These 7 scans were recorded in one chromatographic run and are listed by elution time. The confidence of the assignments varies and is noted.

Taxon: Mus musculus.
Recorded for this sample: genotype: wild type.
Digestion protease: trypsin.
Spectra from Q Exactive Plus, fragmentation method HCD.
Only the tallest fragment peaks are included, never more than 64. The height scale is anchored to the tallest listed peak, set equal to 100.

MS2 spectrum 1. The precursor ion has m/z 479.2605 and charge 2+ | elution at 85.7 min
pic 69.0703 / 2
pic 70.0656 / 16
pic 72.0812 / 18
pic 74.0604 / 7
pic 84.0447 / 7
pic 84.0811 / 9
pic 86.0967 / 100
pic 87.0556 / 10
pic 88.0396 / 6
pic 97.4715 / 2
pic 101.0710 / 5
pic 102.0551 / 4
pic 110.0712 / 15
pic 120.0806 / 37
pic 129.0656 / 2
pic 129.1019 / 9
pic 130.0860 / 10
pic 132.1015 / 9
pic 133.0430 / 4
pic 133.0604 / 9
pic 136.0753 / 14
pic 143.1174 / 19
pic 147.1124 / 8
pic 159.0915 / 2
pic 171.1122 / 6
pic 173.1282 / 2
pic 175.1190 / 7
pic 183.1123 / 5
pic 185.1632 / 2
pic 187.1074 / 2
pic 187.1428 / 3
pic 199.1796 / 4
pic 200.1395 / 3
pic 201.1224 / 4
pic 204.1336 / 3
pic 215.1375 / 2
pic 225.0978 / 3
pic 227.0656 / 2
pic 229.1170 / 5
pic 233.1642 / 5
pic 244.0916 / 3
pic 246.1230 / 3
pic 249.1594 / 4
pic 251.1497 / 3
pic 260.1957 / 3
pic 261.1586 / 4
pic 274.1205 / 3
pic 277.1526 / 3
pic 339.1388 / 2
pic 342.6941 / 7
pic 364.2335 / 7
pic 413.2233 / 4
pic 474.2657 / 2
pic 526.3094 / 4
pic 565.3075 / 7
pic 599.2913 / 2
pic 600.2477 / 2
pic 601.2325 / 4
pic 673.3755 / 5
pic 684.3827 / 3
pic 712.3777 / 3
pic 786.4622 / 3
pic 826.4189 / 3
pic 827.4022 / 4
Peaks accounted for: y1 +L (132.1015), b3 +IIH (364.2335), b6 +SGG (565.3075), b7 +F (712.3777), b8 +N (826.4189), y2-NH3 (229.1170), y8-NH3 (827.4022), a2 (199.1796), a7 (684.3827), internal HS (225.0978), internal IH (251.1497), internal HSGG (339.1388), immonium L/I (86.0967), immonium N (87.0556), immonium H (110.0712), immonium F (120.0806)
Proposed peptides:
#1 IIHSGGFNL | 40%
#2 something else | 60%

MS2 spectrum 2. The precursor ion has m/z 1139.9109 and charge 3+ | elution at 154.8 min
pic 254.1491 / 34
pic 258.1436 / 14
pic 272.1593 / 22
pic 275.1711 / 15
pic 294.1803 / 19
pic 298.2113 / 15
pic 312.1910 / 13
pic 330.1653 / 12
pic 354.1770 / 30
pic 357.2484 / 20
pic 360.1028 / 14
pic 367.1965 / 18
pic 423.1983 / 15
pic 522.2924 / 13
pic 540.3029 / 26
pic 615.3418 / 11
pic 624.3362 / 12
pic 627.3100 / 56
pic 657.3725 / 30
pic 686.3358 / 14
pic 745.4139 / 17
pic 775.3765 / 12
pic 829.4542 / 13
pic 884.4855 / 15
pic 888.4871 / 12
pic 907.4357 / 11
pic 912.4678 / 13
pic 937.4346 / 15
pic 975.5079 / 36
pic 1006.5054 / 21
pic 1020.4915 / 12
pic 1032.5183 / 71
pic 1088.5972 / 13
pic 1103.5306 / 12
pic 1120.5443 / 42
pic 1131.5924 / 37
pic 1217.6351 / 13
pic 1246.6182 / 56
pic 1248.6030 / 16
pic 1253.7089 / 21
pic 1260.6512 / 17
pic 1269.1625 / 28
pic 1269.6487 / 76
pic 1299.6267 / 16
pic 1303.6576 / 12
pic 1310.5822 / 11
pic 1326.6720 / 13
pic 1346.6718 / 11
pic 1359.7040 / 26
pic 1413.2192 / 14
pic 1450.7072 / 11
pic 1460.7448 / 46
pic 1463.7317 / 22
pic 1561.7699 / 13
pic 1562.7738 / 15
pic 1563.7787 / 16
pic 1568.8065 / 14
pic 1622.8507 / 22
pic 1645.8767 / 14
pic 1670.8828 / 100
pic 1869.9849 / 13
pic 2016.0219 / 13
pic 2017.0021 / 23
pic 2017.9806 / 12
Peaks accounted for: y6 (745.4139), y8 +TE (975.5079), y9 +G (1032.5183), y10 +V (1131.5924), y11 +D (1246.6182), y12 +L (1359.7040), y13 +T (1460.7448), y15 +PI (1670.8828), b3 +LAL (298.2113), b9 (907.4357), b10 +V (1006.5054), b11 +N (1120.5443), y24-H2O²⁺ (1303.6576), b6-H2O (615.3418), b7-H2O (775.3765), b11-NH3 (1103.5306), internal VGT (258.1436), internal PIT-H2O (294.1803), internal PIT (312.1910), internal TLD (330.1653), internal PQQ (354.1770), internal PITLD (540.3029)
Proposed peptides:
#1 LALYTAC[Carbamidomethyl]GGVNPQQC[Carbamidomethyl]LPITLDVGTENEELLK selected as M+1 | 90%
Explained intensity: 45%
Species: Mus musculus
Order taken from the database: L1-L3, Y4-G9, P12-L16, P17-I18, T24-E25, N26-K31

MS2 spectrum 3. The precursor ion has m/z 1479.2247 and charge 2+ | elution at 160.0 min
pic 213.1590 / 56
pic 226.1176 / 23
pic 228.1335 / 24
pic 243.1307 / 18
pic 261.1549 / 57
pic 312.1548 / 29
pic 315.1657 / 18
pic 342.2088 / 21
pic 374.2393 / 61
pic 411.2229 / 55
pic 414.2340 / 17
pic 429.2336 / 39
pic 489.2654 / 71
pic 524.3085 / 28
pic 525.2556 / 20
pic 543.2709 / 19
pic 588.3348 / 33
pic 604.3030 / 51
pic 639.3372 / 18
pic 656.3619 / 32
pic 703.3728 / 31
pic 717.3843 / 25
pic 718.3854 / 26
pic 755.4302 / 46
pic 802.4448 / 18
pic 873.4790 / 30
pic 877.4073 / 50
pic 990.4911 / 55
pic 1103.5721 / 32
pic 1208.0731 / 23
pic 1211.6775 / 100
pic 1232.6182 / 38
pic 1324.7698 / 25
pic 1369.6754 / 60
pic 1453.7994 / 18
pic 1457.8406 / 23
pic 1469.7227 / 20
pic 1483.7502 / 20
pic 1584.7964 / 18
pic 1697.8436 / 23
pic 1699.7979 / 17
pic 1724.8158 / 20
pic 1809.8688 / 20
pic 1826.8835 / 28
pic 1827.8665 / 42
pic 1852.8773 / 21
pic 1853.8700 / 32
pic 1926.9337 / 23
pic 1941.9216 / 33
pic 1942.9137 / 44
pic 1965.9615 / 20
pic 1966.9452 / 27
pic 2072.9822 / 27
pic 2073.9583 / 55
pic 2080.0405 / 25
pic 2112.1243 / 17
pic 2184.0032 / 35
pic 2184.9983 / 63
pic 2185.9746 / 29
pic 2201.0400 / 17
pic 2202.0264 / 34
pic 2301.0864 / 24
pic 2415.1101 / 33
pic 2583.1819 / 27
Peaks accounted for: y2 +NK (261.1549), y3 +L (374.2393), y4 +D (489.2654), y5 +V (588.3348), y6 +E (717.3843), y7 +C[Carbamidomethyl] (877.4073), y8 +L (990.4911), y9 +I (1103.5721), y10 +E (1232.6182), y11 +H (1369.6754), y15 (1827.8665), y16 +D (1942.9137), y17 +M (2073.9583), y18 +Q (2202.0264), y19 +V (2301.0864), y20 +N (2415.1101), y20²⁺ (1208.0731), b2 +VL (213.1590), b3 +E (342.2088), b4 +S (429.2336), b6 +IN (656.3619), b7 +V (755.4302), b15 (1724.8158), b16 +E (1853.8700), b17 +I (1966.9452), b18 +L (2080.0405), b22 (2583.1819), y15-H2O (1809.8688), y18-H2O (2184.0032), y18-NH3 (2184.9983), b4-H2O (411.2229), b5-H2O (524.3085), b6-NH3 (639.3372), prec-H2O²⁺ (1469.7227), internal IN (228.1335), internal SIN (315.1657), internal SINV (414.2340), y6 iso1 (718.3854)
Proposed peptides:
#1 VLESINVQMDEN[Deamidated]TLHEILC[Carbamidomethyl]EVDLNK selected as M+1 | 75%
#2 VLESINVQ[Deamidated]MDENTLHEILC[Carbamidomethyl]EVDLNK selected as M+1 | 10%
Species: Mus musculus

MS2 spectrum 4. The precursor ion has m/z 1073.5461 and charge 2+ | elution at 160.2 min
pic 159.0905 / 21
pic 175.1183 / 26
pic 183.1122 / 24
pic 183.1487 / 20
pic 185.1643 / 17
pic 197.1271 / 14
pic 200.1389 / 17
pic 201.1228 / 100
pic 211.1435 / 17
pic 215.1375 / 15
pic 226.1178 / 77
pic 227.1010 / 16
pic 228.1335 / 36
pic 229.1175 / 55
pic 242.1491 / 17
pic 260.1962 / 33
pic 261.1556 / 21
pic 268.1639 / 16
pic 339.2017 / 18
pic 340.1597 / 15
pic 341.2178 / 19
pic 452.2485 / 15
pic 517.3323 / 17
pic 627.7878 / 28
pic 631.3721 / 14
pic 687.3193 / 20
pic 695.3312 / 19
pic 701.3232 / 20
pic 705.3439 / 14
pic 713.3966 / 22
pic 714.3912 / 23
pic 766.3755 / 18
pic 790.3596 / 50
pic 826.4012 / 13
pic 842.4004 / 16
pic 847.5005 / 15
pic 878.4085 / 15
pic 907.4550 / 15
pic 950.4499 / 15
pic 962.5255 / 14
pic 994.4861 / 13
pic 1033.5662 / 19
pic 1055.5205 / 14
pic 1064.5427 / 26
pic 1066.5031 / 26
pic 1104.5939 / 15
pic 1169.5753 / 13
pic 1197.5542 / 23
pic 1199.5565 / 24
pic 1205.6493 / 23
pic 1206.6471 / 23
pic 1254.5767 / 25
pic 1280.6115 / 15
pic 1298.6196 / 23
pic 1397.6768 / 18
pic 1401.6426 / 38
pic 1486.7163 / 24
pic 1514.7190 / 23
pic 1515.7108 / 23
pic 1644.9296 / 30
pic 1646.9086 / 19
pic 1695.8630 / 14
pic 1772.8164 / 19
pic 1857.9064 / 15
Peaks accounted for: y2 +LK (260.1962), y5 +SGI (517.3323), y6 +N (631.3721), b6 (790.3596), b8 +YL (1066.5031), b9 +M (1197.5542), b10 +G (1254.5767), b10²⁺ (627.7878), b11 +F (1401.6426), b11²⁺ (701.3232), b12 +I (1514.7190), b15 +NSG (1772.8164), b15-NH3²⁺ (878.4085), a12 (1486.7163), prec-NH3²⁺ (1064.5427), b12 iso1 (1515.7108)
Proposed peptides:
#1 RHFFSDYLMGFINSGILK selected as M+1 | 98%
Explained intensity: 28%
Species: Mus musculus
Order taken from the database: R1-D6, Y7-L8, S14-G15, L17-K18

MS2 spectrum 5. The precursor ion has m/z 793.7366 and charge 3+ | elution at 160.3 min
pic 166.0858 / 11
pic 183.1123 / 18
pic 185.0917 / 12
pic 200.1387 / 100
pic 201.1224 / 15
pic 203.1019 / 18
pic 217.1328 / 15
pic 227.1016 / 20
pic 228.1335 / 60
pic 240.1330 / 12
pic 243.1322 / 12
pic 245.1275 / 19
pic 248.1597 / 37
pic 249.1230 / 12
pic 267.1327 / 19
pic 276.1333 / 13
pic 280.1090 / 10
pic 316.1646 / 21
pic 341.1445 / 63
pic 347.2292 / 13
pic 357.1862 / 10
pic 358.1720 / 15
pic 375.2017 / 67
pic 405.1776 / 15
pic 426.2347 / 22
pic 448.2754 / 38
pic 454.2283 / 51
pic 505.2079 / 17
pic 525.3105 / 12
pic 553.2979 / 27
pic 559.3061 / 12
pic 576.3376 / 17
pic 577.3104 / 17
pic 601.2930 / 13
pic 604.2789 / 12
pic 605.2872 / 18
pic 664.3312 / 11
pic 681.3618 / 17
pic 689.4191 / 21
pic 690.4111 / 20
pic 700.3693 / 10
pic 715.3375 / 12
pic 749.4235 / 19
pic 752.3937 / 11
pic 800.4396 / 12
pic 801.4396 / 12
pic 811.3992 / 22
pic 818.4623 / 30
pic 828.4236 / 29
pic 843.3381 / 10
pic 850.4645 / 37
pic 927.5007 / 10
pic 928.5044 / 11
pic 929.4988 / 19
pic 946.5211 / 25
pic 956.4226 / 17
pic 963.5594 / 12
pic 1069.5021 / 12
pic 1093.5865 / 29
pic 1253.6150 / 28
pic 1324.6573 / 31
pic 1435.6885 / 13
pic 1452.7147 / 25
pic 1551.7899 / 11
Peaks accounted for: y2 +TK (248.1597), y3 +V (347.2292), y4 +T (448.2754), y5 +Q (576.3376), y6 +I (689.4191), y7 +Q[Deamidated] (818.4623), y8 +Q (946.5211), y9 +F (1093.5865), y10 +C[Carbamidomethyl] (1253.6150), y11 +A (1324.6573), y12 +Q (1452.7147), y13 +V (1551.7899), b2 +NL (228.1335), b3 +F (375.2017), b5 +PE (601.2930), b6 +N (715.3375), b7 +L (828.4236), b8 +V (927.5007), y5-NH3 (559.3061), y7-NH3 (801.4396), y8-H2O (928.5044), y8-NH3 (929.4988), y12-NH3 (1435.6885), b3-NH3 (358.1720), b7-NH3 (811.3992), a2 (200.1387), internal TV-H2O (183.1123), internal TV (201.1224), internal FP-CO (217.1328), internal PE (227.1016), internal Q[Deamidated]I (243.1322), internal FP (245.1275), internal FQ (276.1333), internal PEN (341.1445), internal FQQ[Deamidated] (405.1776), internal PENL (454.2283), internal PENLV (553.2979)
Proposed peptides:
#1 NLFPENLVQAC[Carbamidomethyl]FQQ[Deamidated]IQTVTK | 75%
#2 NLFPENLVQAC[Carbamidomethyl]FQQIQ[Deamidated]TVTK | 20%
Species: Mus musculus

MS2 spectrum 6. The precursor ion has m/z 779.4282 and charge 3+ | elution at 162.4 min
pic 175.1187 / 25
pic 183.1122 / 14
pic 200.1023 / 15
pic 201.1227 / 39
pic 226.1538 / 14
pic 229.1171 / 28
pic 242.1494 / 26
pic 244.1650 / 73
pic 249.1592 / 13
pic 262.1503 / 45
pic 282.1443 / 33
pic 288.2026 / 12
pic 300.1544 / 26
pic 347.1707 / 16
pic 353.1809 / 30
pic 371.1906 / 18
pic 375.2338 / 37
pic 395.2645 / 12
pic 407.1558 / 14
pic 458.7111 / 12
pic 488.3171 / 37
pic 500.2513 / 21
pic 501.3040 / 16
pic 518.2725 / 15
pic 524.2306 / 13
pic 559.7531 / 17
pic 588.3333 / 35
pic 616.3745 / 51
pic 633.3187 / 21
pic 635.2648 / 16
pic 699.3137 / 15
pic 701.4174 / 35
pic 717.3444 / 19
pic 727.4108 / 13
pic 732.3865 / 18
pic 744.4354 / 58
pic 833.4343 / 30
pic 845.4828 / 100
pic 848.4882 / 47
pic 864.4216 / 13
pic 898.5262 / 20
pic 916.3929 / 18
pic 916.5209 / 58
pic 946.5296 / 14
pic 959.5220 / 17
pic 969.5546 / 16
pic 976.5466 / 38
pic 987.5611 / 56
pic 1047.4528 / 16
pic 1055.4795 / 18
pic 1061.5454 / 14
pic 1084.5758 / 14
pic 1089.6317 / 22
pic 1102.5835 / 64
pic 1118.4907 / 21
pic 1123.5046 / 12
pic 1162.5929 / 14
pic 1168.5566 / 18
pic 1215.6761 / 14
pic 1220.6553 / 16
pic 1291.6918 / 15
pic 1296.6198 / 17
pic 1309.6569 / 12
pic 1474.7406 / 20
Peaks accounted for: y1 +R (175.1187), y2 +I (288.2026), y5 +DTE (633.3187), y6 +V (732.3865), y7 +T (833.4343), y9 +N[Deamidated]L (1061.5454), y10 +T (1162.5929), y11 +F (1309.6569), a2 (249.1592)
Proposed peptides:
#1 YLQPLLAVQFTN[Deamidated]LTVDTEIR selected as M+1 | 90%
Explained intensity: 10%
Species: Mus musculus
Order taken from the database: Y1-Q9, N12-L13, D16-E18

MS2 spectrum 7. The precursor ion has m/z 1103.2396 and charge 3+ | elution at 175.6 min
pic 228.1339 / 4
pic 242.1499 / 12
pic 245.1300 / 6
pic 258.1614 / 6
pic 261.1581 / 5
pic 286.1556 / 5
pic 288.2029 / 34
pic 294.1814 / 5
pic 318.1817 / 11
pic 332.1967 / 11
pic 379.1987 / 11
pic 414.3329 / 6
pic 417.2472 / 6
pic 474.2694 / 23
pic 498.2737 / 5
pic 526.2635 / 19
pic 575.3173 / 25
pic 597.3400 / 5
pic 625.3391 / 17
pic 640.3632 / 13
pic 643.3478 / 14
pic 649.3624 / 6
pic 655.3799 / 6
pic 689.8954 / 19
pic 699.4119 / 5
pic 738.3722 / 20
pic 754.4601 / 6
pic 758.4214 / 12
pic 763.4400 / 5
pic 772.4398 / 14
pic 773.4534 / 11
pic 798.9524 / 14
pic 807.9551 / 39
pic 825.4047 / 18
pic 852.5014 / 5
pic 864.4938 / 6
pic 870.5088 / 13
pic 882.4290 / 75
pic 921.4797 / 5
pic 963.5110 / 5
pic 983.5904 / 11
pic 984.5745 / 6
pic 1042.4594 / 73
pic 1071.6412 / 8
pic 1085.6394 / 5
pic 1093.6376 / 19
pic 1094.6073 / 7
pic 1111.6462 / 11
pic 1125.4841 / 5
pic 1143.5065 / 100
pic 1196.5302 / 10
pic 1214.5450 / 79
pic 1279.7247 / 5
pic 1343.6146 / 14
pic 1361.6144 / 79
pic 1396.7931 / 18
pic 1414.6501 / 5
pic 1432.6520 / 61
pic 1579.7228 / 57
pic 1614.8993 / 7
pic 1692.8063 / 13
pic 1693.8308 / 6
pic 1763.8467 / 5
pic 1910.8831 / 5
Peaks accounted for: y2 +LR (288.2029), y3 +E (417.2472), y4 +G (474.2694), y5 +T (575.3173), y6 +Y (738.3722), y7 +S (825.4047), y8 +G (882.4290), y9 +C[Carbamidomethyl] (1042.4594), y10 +T (1143.5065), y11 +A (1214.5450), y12 +F (1361.6144), y13 +A (1432.6520), y14 +F (1579.7228), y15 +I (1692.8063), y16 +A (1763.8467), y17 +F (1910.8831), b6 (643.3478), b8 +KV (870.5088), b9 +L (983.5904), b10 +Q (1111.6462), b11²⁺ +W (649.3624), b12 +V (1396.7931), b13²⁺ +F (772.4398), b14 +A (1614.8993), b14²⁺ (807.9551), b15²⁺ +I (864.4938), y10-H2O (1125.4841), y11-H2O (1196.5302), y12-H2O (1343.6146), y13-H2O (1414.6501), b4-H2O (379.1987), b5-H2O (526.2635), b6-H2O (625.3391), b8-H2O (852.5014), b10-H2O (1093.6376), b10-NH3 (1094.6073), b11-H2O (1279.7247), b11-H2O²⁺ (640.3632), b12-H2O²⁺ (689.8954), b13-H2O²⁺ (763.4400), b14-H2O²⁺ (798.9524), internal LQ (242.1499), internal WV-CO (258.1614), internal IF (261.1581), internal WV (286.1556), internal LGF (318.1817), internal FAI (332.1967)
Proposed peptides:
#1 EPLGFVKVLQWVFAIFAFATC[Carbamidomethyl]GSYTGELR selected as M+1 | 99%
Explained intensity: 91%
Species: Mus musculus
Order taken from the database: E1-V6, K7-V8, L28-R29